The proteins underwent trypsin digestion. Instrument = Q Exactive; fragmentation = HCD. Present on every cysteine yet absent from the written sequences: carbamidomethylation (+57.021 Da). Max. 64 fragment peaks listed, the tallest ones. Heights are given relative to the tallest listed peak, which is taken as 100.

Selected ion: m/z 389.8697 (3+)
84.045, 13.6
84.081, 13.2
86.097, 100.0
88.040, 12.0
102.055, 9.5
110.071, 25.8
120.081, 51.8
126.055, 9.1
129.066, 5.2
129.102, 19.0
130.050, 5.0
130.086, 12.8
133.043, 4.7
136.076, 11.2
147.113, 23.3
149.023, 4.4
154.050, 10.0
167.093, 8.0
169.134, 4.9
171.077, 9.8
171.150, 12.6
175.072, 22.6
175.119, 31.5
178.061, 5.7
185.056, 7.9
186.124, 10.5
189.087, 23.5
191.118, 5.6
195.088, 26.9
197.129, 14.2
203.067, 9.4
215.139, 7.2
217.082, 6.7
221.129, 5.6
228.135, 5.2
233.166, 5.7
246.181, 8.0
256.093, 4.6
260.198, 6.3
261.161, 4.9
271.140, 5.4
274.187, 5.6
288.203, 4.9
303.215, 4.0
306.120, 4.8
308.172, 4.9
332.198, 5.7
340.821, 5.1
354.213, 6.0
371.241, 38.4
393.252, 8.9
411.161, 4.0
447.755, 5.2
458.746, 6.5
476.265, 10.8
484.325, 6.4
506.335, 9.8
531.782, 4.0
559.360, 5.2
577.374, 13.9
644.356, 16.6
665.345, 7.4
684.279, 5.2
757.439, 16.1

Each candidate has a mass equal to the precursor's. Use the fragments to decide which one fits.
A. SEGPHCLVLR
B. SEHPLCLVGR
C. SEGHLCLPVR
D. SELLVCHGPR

Answer: C

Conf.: 99%
Peak labels: 84.05 = imm(E-H2O); 86.10 = imm(L/I); 102.06 = imm(E); 110.07 = imm(H); 133.04 = imm(C(cam)); 167.09 = int(GH-CO); 169.13 = int(PV-CO); 175.12 = y1; 186.12 = y3^2; 189.09 = a2; 195.09 = int(GH); 197.13 = int(PV); 217.08 = b2; 256.09 = b3-H2O; 274.19 = y2; 308.17 = int(GHL); 354.21 = y3-NH3; 371.24 = y3; 411.16 = b4; 447.76 = y7^2; 476.27 = y8^2; 484.33 = y4; 531.78 = y9-H2O^2; 644.36 = y5; 684.28 = b6; 757.44 = y6